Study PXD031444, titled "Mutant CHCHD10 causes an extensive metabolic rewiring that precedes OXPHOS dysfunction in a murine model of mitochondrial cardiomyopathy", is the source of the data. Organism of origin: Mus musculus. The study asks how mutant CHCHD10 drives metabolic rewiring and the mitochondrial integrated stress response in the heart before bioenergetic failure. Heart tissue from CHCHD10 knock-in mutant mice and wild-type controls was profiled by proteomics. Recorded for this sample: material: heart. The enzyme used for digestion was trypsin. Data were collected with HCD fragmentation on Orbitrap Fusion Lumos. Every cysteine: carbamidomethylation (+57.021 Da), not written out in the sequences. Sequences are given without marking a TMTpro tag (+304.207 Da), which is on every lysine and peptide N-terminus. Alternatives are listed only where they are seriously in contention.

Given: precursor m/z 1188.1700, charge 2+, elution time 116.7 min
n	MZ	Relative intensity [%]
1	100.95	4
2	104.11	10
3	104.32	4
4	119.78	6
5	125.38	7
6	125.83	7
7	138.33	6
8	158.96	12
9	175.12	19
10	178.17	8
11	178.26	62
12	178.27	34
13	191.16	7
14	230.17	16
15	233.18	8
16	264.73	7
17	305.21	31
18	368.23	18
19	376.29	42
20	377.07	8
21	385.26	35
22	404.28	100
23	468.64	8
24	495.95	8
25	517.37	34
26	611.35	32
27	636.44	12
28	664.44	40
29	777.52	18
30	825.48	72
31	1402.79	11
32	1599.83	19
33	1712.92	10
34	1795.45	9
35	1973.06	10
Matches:
  VLFICTANVIDTIPEPLR (prob. 0.90)
Monoisotopic mass: 2374.3255 Da
Share of listed intensity explained: 63%
Bonds covered: 8 of 17
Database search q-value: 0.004
Protein: Lon protease homolog, mitochondrial (Lonp1, Q8CGK3)
Location: 622-639
Measured neutral mass: 2374.325 Da
Matched peaks:
175.12 → y1
305.21 → cleaved tag
368.23 → y3-NH3
376.29 → a1
385.26 → y3
404.28 → b1
517.37 → b2
611.35 → y5
636.44 → a3
664.44 → b3
777.52 → b4
825.48 → y7
1973.06 → b15-H2O